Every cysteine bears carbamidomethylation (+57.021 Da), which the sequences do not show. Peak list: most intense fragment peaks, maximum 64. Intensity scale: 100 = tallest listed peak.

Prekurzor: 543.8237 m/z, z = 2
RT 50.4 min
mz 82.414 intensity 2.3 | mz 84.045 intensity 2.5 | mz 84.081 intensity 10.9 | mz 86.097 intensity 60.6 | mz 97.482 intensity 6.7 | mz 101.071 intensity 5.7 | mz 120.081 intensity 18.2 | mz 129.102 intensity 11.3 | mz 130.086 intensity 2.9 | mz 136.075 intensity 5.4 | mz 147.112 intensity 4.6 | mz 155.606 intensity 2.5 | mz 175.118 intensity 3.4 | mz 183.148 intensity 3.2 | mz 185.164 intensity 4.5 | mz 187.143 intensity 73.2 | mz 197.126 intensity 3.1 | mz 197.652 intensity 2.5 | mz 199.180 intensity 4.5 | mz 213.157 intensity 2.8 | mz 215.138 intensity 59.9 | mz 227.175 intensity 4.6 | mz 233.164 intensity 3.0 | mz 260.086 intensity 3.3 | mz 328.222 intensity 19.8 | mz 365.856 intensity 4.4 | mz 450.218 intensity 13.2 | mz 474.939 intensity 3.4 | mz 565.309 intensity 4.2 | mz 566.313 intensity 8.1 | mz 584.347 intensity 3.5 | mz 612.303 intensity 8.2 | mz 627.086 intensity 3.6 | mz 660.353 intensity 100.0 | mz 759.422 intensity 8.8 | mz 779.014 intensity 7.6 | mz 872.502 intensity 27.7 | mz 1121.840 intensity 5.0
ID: TLIVPITSDK [0.50]; TLLVPITSDK [0.50]
Mass alone cannot separate the I and L versions.
Measured neutral mass: 1085.633 Da
Assigned peaks, taking the likeliest candidate: {"147.112": "y1", "450.218": "y4", "660.353": "y6", "759.422": "y7", "872.502": "y8", "215.138": "b2", "328.222": "b3", "129.102": "y1-H2O", "130.086": "y1-NH3", "197.126": "b2-H2O", "187.143": "a2", "185.164": "internal-IV-CO", "199.180": "internal-LI-CO", "213.157": "internal-IV", "227.175": "internal-LI", "84.081": "imm(K-NH3)", "86.097": "imm(L/I)"}

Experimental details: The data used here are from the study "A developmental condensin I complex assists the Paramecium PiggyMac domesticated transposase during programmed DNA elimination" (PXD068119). The sample was obtained from Paramecium tetraurelia. The digesting enzyme was trypsin. Spectra from timsTOF Pro 2.